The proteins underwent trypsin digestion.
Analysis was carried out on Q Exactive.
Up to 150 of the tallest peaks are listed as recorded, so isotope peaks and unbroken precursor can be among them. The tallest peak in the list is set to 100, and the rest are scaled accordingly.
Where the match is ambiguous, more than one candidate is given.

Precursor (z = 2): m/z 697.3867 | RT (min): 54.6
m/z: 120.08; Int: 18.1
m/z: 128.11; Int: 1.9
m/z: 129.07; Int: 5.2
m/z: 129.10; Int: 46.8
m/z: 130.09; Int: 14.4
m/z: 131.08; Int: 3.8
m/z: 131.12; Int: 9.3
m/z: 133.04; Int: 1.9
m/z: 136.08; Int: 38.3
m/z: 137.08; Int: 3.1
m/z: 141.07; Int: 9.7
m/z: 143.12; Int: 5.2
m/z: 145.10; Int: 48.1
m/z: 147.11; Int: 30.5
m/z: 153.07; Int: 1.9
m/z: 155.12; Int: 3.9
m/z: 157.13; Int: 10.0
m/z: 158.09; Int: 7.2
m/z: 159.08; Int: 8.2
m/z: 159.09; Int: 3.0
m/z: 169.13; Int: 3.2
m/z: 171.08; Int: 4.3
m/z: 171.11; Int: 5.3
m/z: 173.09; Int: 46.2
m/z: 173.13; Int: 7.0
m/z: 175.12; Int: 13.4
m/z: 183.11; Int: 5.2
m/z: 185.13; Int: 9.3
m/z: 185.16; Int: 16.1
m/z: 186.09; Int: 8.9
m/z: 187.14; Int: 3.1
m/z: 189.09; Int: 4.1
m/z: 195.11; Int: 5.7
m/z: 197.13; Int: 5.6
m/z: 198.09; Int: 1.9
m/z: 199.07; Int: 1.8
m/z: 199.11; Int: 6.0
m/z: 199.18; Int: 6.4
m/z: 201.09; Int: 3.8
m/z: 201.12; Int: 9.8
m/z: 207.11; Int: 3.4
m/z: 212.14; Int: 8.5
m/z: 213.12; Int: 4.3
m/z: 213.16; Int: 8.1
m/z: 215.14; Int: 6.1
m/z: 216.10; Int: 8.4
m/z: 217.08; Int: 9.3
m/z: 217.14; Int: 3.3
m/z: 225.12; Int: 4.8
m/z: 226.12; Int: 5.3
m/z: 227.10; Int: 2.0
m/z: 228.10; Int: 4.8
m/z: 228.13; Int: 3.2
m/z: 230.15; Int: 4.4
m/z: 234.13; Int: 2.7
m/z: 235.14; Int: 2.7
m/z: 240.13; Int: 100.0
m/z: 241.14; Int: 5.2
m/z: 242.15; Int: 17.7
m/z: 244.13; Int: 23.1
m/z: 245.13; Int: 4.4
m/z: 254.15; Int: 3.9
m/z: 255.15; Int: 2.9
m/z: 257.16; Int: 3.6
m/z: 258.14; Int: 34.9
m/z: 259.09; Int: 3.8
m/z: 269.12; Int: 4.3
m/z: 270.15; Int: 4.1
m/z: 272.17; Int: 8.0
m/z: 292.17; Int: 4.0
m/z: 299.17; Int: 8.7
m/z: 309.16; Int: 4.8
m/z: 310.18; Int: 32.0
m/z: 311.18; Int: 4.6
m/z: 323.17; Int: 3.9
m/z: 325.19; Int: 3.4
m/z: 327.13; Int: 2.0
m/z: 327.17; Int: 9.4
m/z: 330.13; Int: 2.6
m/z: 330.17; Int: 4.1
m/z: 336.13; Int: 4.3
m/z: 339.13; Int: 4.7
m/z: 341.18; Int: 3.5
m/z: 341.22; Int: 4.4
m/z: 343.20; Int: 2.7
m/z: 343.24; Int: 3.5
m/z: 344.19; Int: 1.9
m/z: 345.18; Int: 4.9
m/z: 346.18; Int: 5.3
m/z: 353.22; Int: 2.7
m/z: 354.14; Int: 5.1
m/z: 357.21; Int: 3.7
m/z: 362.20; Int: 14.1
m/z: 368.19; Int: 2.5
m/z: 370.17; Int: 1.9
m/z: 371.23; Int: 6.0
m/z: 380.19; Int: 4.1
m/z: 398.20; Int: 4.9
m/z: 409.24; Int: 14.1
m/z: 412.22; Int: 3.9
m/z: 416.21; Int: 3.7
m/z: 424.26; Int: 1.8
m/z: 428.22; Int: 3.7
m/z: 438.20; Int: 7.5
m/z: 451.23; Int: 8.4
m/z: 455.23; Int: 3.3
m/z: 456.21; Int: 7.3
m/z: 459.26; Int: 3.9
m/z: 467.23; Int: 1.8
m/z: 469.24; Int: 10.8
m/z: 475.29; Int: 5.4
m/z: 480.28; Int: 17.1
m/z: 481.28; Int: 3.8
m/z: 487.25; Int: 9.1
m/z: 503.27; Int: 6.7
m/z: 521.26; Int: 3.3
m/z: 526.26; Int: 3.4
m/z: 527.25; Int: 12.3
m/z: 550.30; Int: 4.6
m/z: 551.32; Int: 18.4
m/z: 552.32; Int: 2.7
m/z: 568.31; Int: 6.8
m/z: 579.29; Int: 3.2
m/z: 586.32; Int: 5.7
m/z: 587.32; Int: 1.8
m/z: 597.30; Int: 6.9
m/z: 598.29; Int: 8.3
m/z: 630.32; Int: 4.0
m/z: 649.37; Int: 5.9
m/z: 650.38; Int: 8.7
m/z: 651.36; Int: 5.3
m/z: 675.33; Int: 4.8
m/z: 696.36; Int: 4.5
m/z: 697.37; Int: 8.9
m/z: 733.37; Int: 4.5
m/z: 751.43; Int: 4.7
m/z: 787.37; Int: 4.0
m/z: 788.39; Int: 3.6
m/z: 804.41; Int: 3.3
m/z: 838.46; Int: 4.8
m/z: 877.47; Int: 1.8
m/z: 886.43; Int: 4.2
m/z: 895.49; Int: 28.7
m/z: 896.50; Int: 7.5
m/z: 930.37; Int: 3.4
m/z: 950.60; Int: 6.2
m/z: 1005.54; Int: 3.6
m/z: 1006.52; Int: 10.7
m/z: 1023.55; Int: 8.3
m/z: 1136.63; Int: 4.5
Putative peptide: GTVLQGSTVAAVYK
P(correct): 99%
Modified residues: none
Elemental formula: C62H104N16O20
Monoisotopic mass: 1392.7613 Da
Bonds covered: 11 of 13
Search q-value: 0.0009
Measured neutral mass: 1392.759 Da
Cleavage: one end was not made by the enzyme
Order not fixed by the main ion series: G1-T2, T8-V9
Matched peaks:
- y1, 147.11
- y2, 310.18
- y3, 409.24
- y4, 480.28
- y5, 551.32
- y7, 751.43
- y8, 838.46
- y9, 895.49
- y10, 1023.55
- y11, 1136.63
- b2, 159.08
- b3, 258.14
- b4, 371.23
- y1-H2O, 129.10
- y1-NH3, 130.09
- y2-H2O, 292.17
- y10-H2O, 1005.54
- y10-NH3, 1006.52
- y10-H2O(2+), 503.27
- b2-H2O, 141.07
- b3-H2O, 240.13
- b4-H2O, 353.22
- b5-H2O, 481.28
- a2, 131.08
- a3, 230.15
- a4, 343.24
- VAA internal, 242.15
- LQG internal, 299.17
- VLQ internal, 341.22
- TVAA internal, 343.20
- GSTV internal, 345.18
- imm(Y), 136.08
- imm(Y) iso1, 137.08
- b3-H2O iso1, 241.14
- y2 iso1, 311.18
- y5 iso1, 552.32
- y9 iso1, 896.50